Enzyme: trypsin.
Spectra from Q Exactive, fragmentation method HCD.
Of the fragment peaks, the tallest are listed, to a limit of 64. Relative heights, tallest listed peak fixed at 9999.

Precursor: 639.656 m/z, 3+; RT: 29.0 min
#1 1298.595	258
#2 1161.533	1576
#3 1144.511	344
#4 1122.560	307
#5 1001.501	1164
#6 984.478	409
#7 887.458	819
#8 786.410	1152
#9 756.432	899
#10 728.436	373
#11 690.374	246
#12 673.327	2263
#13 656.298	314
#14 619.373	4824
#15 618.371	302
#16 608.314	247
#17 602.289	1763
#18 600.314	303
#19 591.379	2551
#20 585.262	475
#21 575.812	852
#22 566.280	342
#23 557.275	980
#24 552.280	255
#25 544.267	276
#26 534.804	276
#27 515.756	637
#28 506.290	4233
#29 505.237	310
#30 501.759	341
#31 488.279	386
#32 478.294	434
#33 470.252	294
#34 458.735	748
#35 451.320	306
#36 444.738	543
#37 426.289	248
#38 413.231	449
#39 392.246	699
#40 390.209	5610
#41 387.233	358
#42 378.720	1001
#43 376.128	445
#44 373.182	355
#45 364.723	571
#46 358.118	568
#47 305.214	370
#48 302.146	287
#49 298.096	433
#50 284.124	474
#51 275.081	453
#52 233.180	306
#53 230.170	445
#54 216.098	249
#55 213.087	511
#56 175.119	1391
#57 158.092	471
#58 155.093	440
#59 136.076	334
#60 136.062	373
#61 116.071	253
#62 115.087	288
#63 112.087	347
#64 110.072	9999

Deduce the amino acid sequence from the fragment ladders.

The precursor ion at m/z 639.656 carries charge 3+, so its neutral mass is 1915.946 Da.

y series, C-terminal residue first, counted from water plus a proton (19.018):
y1 175.119: +156.101 = R
y(n) 390.209: +215.090 = possibly N + T, or Q + S
y(n) 505.237: +115.028 = a gap consistent with D
y(n) 602.289: +97.052 = P
y(n) 673.327: +71.038 = A
y(n) 786.410: +113.083 = L/I
y(n) 887.458: +101.048 = T
y(n) 1001.501: +114.043 = N
y(n) 1161.533: +160.032 = C(+57.02)
y(n) 1298.595: +137.062 = H
MH+ - last y ion: 618.36 = possibly Q + W, after taking off the terminal +304.21

b series read N-terminus first; origin at a proton (1.007):
b1 392.246: +391.239 = S with the terminal +304.21
b2 506.290: +114.044 = N
b3 619.373: +113.083 = L/I
b4 756.432: +137.059 = H

That gives [+304.2071]-SNLHC[+57.0215]NTLAP[gap 115.028][gap 215.090]R; these steps do not settle the rest. L stands for leucine or isoleucine, which have the same mass.

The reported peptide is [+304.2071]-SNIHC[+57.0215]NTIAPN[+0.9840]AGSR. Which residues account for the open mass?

115.028: N[+0.9840], 115.027 by calculation
215.090: AGS, 215.091 by calculation
The whole peptide comes to 1915.949 Da, against 1915.946 measured.

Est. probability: 0.99
Fragment annotation:
ion	m/z
Imm-H	110.072
Imm-R-NH3	112.087
y1-NH3	158.092
y1	175.119
internal-PN[+0.9840]	213.087
internal-NT	216.098
internal-C[+57.0215]N	275.081
internal-APN[+0.9840]	284.124
internal-HC[+57.0215]	298.096
y3-NH3	302.146
whole tag	305.214
internal-C[+57.0215]NT-H2O	358.118
y4-NH3	373.182
internal-C[+57.0215]NT	376.128
b4 2+	378.720
y4	390.209
b1	392.246
b5 2+	458.735
a2	478.294
b2-H2O	488.279
y5	505.237
b2	506.290
b6 2+	515.756
b7-H2O 2+	557.275
b7 2+	566.280
y6-NH3	585.262
a3	591.379
y6	602.289
b3	619.373
y7-NH3	656.298
y7	673.327
a4	728.436
b4	756.432
y8	786.410
y9	887.458
y10-NH3	984.478
y10	1001.501
y11-NH3	1144.511
y11	1161.533
y12	1298.595